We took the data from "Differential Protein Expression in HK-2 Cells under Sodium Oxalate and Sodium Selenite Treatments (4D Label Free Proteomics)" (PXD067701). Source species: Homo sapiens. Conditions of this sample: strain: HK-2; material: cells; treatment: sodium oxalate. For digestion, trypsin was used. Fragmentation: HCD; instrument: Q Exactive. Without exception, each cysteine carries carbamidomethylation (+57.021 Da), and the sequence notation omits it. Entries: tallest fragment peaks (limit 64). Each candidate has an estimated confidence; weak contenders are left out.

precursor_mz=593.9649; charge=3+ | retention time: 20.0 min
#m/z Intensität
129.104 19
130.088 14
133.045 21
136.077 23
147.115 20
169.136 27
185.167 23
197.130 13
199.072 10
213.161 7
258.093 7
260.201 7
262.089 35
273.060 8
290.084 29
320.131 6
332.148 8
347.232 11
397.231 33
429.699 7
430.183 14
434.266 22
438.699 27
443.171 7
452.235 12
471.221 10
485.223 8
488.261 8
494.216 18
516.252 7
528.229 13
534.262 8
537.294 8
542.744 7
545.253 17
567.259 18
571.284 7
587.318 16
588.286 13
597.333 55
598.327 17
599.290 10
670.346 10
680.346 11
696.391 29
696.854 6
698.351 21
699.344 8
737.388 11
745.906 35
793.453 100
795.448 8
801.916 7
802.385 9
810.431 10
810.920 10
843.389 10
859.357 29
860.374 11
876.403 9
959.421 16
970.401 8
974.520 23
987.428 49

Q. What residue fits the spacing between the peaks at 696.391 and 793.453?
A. For a gap of 97.062, the match is proline (P), with residue mass 97.053.

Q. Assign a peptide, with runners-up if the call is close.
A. CEVRPCGQPVYSSLK
Assignment confidence: firm, 99%

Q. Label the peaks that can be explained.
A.
129.104: y1-H2O
130.088: y1-NH3
133.045: a1
136.077: imm Y
147.115: y1
169.136: internal-PV-CO
197.130: internal-PV
258.093: internal-PC
260.201: y2
262.089: a2
290.084: b2
347.232: y3
397.231: y7 2+
430.183: b7 2+
434.266: y4
471.221: internal-RPCG
494.216: b8 2+
528.229: b4-NH3
534.262: internal-PVYSS
542.744: b9 2+
545.253: b4
588.286: precursor-NH3 3+
597.333: y5
696.391: y6
737.388: y13-NH3 2+
745.906: y13 2+
793.453: y7
801.916: y14-NH3 2+
810.431: y14 2+
859.357: b7
970.401: b8-NH3
987.428: b8

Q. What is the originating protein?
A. CCN family member 1 (CCN1, O00622), residues 267 to 281.